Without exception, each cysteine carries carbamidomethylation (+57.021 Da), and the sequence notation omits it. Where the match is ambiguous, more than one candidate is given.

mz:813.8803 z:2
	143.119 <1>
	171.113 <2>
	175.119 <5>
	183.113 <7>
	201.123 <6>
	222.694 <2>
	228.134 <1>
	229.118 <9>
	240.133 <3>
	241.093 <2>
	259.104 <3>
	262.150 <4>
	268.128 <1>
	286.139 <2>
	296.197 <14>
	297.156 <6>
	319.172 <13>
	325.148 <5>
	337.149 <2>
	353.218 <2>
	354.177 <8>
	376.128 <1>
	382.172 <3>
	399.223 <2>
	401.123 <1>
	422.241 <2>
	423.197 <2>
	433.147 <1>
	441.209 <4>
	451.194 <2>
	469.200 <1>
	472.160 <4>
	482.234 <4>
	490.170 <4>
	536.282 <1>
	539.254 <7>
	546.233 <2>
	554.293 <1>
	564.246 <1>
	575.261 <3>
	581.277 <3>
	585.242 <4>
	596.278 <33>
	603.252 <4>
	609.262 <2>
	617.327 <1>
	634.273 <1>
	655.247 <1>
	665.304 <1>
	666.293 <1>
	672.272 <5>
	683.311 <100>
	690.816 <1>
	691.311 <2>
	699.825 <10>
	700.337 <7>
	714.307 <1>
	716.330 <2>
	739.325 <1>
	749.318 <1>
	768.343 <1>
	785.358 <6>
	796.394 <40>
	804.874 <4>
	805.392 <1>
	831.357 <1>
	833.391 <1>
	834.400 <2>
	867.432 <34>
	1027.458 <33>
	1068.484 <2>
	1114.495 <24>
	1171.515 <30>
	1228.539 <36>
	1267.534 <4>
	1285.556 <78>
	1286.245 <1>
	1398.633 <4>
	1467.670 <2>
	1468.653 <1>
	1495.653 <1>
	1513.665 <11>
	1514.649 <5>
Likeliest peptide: IS(fo)IGGGSCAISGGYGSR (leaning) / (fo)-ISIGGGSCAISGGYGSR (doubtful)
These differ only in where the modification sits.
Neutral mass: 1625.746 Da
Annotated peaks (best match): 175.119 -> y1, 262.150 -> y2, 319.172 -> y3, 482.234 -> y4, 539.254 -> y5, 596.278 -> y6, 683.311 -> y7, 796.394 -> y8, 867.432 -> y9, 1027.458 -> y10, 1114.495 -> y11, 1171.515 -> y12, 1228.539 -> y13, 1285.556 -> y14, 1398.633 -> y15, 699.825 -> y15++, 1513.665 -> y16, 229.118 -> b2, 399.223 -> b4, 831.357 -> b9, 665.304 -> y7-H2O, 1267.534 -> y14-H2O, 634.273 -> y14-H2O++, 690.816 -> y15-H2O++, 691.311 -> y15-NH3++, 1495.653 -> y16-H2O, 201.123 -> a2, 804.874 -> p-H2O++, 143.119 -> internal IG-CO, 171.113 -> internal IG, 228.134 -> internal IGG, 259.104 -> internal GGGS, 268.128 -> internal S(fo)IG-H2O, 286.139 -> internal S(fo)IG, 376.128 -> internal GSCA

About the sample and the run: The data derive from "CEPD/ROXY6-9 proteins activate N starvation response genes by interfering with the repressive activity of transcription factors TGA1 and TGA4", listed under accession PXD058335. Taxonomy: Arabidopsis thaliana. Sample details: strain: Col-0; material: root; treatment: biotin 150 µM, 1 h; extract: streptavidin pull-down of biotinylated proteins. The proteins underwent trypsin digestion. Instrument for these spectra: Q Exactive HF. The software merged each recognised isotope cluster into one peak at charge 1.